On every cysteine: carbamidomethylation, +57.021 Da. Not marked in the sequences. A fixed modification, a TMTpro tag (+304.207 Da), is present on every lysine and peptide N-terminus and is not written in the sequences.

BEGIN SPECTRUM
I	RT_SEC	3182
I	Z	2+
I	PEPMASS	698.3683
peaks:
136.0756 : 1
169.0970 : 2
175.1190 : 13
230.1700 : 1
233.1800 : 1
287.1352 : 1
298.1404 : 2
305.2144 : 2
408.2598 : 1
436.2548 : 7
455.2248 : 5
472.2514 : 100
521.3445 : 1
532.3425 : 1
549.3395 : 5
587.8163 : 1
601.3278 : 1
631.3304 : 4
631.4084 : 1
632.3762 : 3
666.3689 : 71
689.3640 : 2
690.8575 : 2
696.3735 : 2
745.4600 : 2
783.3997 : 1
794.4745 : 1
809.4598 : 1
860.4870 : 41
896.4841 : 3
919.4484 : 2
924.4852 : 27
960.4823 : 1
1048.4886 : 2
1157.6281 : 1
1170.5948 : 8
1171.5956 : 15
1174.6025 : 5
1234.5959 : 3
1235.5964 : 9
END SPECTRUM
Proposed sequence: MLM(+15.99)LDPAER
Est. probability: 0.99
Modifications: oxidation on M3 | Elemental formula: C53[13C]7H103N13[15N]2O18S2 | Calculated monoisotopic mass: 1394.7222 Da | Mass error: -0.1 ppm | Backbone bonds with an ion: 6 of 8 | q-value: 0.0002 | Source protein: Peripheral plasma membrane protein CASK (Cask, O70589) | Protein positions: 256-264 | Species: Mus musculus | Precursor neutral mass: 1394.722 Da
Interpreted peaks:
| m/z | ion |
|---|---|
| 175.1190 | y1 |
| 472.2514 | y4 |
| 960.4823 | y8 |
| 436.2548 | b1 |
| 549.3395 | b2 |
| 696.3735 | b3 |
| 809.4598 | b4 |
| 924.4852 | b5 |
| 287.1352 | y2-NH3 |
| 455.2248 | y4-NH3 |
| 783.3997 | y7-CH4SO |
| 896.4841 | y8-CH4SO |
| 632.3762 | b3-CH4SO |
| 745.4600 | b4-CH4SO |
| 860.4870 | b5-CH4SO |
| 408.2598 | a1 |
| 521.3445 | a2 |
| 666.3689 | prec-CH4SO(2+) |
| 689.3640 | prec-H2O(2+) |
| 169.0970 | int. PA |
| 298.1404 | int. PAE |
| 305.2144 | cleaved tag |

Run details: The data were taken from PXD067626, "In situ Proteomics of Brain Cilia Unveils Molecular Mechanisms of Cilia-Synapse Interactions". The biological source of the sample is Mus musculus. Conditions of this sample: extract: streptavidin-enriched biotinylated proteins; fraction: fraction 6. Enzyme used for proteolysis: trypsin. Dissociation method: HCD.